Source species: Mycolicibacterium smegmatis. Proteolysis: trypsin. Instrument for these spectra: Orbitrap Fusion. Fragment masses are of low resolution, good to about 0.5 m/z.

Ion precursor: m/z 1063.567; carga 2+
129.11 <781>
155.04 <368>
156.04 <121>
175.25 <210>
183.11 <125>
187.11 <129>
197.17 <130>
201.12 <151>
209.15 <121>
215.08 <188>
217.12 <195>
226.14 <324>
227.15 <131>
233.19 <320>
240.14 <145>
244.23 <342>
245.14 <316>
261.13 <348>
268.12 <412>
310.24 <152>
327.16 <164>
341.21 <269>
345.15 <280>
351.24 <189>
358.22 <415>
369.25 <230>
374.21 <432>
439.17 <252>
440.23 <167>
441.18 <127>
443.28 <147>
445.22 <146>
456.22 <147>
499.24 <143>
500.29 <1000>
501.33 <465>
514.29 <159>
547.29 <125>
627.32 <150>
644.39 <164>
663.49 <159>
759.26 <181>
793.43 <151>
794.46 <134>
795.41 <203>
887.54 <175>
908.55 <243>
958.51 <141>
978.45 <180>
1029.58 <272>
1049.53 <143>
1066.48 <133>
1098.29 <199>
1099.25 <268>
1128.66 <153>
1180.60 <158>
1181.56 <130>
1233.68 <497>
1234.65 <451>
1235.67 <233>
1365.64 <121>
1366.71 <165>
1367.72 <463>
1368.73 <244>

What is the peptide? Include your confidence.
M[Oxidation]LLASLNPAAVAAGADIADAVR 99%

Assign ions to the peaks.
y1 at 175.25, a2 at 233.19, b2 at 261.13, y3-H2O at 327.16, y3 at 345.15, b3 at 374.21, y4-NH3 at 443.28, b4 at 445.22, b5-H2O or y5-NH3 at 514.29, b6-H2O or y6-NH3 at 627.32, y6 at 644.39, y7 or b7 at 759.26, y9 at 887.54, y10 at 958.51, y11 at 1029.58, y12 at 1128.66, y15 at 1367.72, y15 13C at 1368.73

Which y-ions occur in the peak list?
y1, y3, y6, y9, y10, y11, y12 and y15.

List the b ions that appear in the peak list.
b2, b3 and b4.